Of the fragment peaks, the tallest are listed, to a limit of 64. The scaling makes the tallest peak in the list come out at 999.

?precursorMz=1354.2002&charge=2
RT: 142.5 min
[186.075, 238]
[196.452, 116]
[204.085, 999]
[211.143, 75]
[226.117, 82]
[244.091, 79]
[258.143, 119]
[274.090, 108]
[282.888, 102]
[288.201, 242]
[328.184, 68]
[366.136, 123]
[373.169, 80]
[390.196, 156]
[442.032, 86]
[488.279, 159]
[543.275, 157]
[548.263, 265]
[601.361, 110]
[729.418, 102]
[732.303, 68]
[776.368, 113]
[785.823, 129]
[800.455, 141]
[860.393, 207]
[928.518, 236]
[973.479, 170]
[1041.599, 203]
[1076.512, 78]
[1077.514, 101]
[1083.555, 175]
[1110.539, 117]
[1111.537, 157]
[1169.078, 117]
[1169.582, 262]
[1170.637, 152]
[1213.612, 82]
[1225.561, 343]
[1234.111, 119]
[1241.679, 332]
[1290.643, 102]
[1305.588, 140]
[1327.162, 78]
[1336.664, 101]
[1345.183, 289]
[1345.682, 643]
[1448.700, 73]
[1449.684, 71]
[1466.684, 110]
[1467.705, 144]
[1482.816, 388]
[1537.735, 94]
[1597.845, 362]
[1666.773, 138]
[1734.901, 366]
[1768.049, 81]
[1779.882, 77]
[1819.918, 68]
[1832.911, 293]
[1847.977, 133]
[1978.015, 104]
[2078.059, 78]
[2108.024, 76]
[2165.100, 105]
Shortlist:
* KLEGDSTELHDQIAELQAQIAELR [0.99]
Monoisotopic mass: 2706.3824 Da
Explained intensity: 57%
Backbone bonds with an ion: 16 of 23
Protein: Myosin-9 (MYH9, A0A671YDP7)
Precursor neutral mass: 2706.386 Da
Assignments: 244.09 is DQ internal | 288.20 is y2 | 488.28 is y4 | 543.28 is b5 | 601.36 is y5 | 729.42 is y6 | 800.46 is y7 | 860.39 is b8 | 928.52 is y8 | 973.48 is b9 | 1041.60 is y9 | 1110.54 is b10 | 1111.54 is b10 13C | 1169.08 is y21++ | 1169.58 is y21++ 13C | 1170.64 is y10 | 1225.56 is b11 | 1241.68 is y11 | 1345.18 is precursor-H2O++ | 1345.68 is precursor-NH3++ | 1448.70 is b13-H2O | 1449.68 is b13-NH3 | 1466.68 is b13 | 1482.82 is y13 | 1537.74 is b14 | 1597.85 is y14 | 1666.77 is b15 | 1734.90 is y15 | 1779.88 is b16 | 1847.98 is y16 | 2078.06 is y18 | 2165.10 is y19

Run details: The sample analysed here came from Sparus aurata. Recorded for this sample: material: skin mucus; treatment: hypoxia. The protein sample was treated with trypsin for digestion. Instrument: Q Exactive.